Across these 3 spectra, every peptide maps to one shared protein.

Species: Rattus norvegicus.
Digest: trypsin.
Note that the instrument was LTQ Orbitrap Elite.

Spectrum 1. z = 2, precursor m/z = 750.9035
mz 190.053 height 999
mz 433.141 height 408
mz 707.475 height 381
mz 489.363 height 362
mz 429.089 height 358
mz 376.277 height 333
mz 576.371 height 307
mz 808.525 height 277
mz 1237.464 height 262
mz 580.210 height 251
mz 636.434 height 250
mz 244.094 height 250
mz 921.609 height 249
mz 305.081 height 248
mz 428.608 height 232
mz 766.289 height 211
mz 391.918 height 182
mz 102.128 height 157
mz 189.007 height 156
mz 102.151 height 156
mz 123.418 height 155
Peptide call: (+42.01)-M(+15.99)DQFITAFLK(+229.16) [very strong, 99%]
Peak identities:
- b1, 190.05
- b3, 433.14
- y4, 707.48
- y2, 489.36
- y1, 376.28
- y5, 808.53
- b4, 580.21
- y3, 636.43
- int. DQ, 244.09
- y6, 921.61
- b2, 305.08

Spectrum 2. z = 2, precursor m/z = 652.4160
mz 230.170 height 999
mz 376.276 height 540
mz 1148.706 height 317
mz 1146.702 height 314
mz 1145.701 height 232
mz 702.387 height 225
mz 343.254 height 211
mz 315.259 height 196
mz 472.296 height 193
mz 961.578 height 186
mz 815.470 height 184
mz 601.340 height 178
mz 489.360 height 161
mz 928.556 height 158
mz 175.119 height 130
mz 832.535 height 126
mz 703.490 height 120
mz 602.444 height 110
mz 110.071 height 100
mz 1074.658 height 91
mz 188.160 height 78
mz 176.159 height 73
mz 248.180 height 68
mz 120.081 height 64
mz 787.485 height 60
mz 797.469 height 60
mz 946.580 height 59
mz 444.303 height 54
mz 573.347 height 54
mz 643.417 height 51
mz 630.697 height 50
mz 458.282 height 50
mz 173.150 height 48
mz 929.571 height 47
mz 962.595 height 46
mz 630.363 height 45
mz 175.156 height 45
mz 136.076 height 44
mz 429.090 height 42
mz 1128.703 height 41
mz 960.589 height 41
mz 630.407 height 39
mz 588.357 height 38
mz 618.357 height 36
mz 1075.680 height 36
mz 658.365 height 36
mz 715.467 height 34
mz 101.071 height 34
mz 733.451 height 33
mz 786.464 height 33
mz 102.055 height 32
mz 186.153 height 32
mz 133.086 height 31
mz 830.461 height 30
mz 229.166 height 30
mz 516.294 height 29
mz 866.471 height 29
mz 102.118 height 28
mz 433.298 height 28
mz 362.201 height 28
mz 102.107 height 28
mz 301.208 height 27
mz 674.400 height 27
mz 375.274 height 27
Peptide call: (+229.16)-LEETLLK(+229.16) [very strong, 99%]
Peak identities:
- tag ion, 230.17
- y1, 376.28
- b4, 702.39
- b1, 343.25
- a1, 315.26
- b2, 472.30
- y6, 961.58
- b5, 815.47
- b3, 601.34
- y2, 489.36
- b6, 928.56
- y5, 832.54
- y4, 703.49
- y3, 602.44
- b5-H2O, 797.47
- a2, 444.30
- a3, 573.35
- immonium E, 102.06

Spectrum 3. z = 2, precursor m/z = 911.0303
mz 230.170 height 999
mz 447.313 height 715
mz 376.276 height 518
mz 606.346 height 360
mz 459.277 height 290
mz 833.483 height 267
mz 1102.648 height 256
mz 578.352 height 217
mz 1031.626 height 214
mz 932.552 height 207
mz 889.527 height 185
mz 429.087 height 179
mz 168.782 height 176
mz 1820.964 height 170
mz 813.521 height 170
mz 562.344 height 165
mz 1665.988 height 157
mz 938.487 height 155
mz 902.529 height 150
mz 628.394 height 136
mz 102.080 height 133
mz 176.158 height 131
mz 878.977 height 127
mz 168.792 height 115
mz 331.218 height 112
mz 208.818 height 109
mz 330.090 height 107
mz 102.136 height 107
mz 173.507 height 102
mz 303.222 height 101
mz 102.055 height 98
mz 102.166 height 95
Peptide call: (+229.16)-TQFLNVVVEDAK(+229.16) [very strong, 99%]
Peak identities:
- tag ion, 230.17
- y2, 447.31
- y1, 376.28
- b3, 606.35
- b2, 459.28
- b5, 833.48
- y8, 1102.65
- a3, 578.35
- b7, 1031.63
- b6, 932.55
- y6, 889.53
- y3, 562.34
- p-NH3 2+, 902.53
- b1, 331.22
- a1, 303.22
- immonium E, 102.06

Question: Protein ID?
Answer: Interferon gamma inducible protein, isoform CRA_a (Ifi47, A6HDU9).

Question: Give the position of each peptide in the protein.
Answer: MDQFITAFLK (13-22), LEETLLK (260-266), TQFLNVVVEDAK (409-420).

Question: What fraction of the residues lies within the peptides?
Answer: 7%, that is 29 of 432 residues.